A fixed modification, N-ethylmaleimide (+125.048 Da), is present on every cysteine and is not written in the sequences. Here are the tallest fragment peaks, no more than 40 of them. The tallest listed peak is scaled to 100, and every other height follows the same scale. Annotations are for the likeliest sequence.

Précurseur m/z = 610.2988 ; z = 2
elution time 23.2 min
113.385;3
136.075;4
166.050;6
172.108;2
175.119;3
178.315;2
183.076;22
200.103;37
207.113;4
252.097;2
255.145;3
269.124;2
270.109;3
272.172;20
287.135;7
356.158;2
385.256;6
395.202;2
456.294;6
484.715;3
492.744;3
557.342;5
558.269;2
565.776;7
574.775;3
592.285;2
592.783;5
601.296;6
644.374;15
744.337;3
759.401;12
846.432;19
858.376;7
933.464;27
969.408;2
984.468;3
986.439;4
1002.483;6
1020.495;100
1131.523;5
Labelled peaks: 1020.495 (y(10)), 200.103 (b(2)), 933.464 (y(9)), 183.076 (b(2)-NH3), 272.172 (y(2)), 846.432 (y(8)), 644.374 (y(6)), 759.401 (y(7)), 287.135 (b(3)), 565.776 (y(11)-H2O++), 385.256 (y(3)), 601.296 (precursor-H2O++), 1002.483 (y(10)-H2O), 456.294 (y(4)), 557.342 (y(5)), 1131.523 (y(11)-NH3), 175.119 (y(1)), 255.145 (y(2)-NH3), 270.109 (b(3)-NH3), 356.158 (b(4)-H2O), 269.124 (b(3)-H2O), 172.108 (a(2))
Peptide: AQSSSDSTALPR [firm]
Mods: none | Chemical formula: C48H82N16O21 | Monoisotopic mass: 1218.5840 Da | Mass error: -0.8 ppm | Explained intensity: 84% | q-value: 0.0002 | Neutral mass: 1218.583 Da

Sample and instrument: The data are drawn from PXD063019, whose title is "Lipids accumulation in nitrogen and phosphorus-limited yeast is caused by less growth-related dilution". The study's record names Yarrowia lipolytica and Rhodotorula toruloides. The sample: strain: IFO0880; material: cells; method: label-free data-dependent acquisition, Orbitrap Fusion Lumos. Digested with trypsin. Precursors were fragmented using HCD.